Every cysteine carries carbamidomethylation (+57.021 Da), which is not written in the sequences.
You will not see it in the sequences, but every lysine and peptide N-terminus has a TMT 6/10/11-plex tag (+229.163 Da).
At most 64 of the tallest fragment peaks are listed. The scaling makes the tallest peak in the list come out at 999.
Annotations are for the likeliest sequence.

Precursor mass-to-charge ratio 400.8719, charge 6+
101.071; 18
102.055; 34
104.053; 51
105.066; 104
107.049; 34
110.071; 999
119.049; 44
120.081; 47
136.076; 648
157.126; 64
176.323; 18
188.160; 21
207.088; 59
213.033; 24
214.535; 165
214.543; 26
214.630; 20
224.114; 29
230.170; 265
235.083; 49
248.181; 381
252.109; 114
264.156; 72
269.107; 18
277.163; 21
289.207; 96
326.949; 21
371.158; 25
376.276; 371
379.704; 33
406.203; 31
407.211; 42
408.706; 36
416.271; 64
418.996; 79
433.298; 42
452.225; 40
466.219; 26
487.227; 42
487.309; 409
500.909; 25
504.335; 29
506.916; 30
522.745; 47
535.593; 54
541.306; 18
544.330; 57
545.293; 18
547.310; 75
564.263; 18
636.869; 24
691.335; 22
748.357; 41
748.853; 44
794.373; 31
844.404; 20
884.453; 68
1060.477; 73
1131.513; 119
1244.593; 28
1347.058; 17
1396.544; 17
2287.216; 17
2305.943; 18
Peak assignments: 376.276 [y1 +K]; 504.335 [y2 +Q]; 564.263 [b3 +SCS]; 794.373 [b5 +VM]; 466.219 [b6++ +H]; 1060.477 [b7 +E]; 1131.513 [b8 +A]; 1244.593 [b9 +L]; 691.335 [b10++ +H]; 748.357 [b11++ +N]; 487.309 [y2-NH3]; 289.207 [a1]; 224.114 [int. HN-CO]; 252.109 [int. HN]; 269.107 [int. MH]; 101.071 [immonium Q]; 102.055 [immonium E]; 104.053 [immonium M]; 110.071 [immonium H]; 136.076 [immonium Y]; 230.170 [cleaved tag]; 748.853 [b11++ M+1]
Proposed sequence: SCSVMHEALHNHYTQK - 99%
Modified residues: only the fixed ones
Molecular formula: C97[13C]8H164N28[15N]2O30S2
Calculated mass: 2399.1880 Da
Explained intensity: 62%
Cleavages seen: 10 of 15
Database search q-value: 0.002
Cleavage: one end was not made by the enzyme

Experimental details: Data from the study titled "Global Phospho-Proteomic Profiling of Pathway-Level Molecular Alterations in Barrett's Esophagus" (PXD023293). The sample derives from Homo sapiens. Recorded for this sample: material: esophageal biopsy; multiplexed: Barrett's esophagus, paired adjacent normal and non-Barrett's control biopsies. The digest was prepared with trypsin. Data acquired on Q Exactive HF-X. Note that fragments of known charge are reported as if singly charged.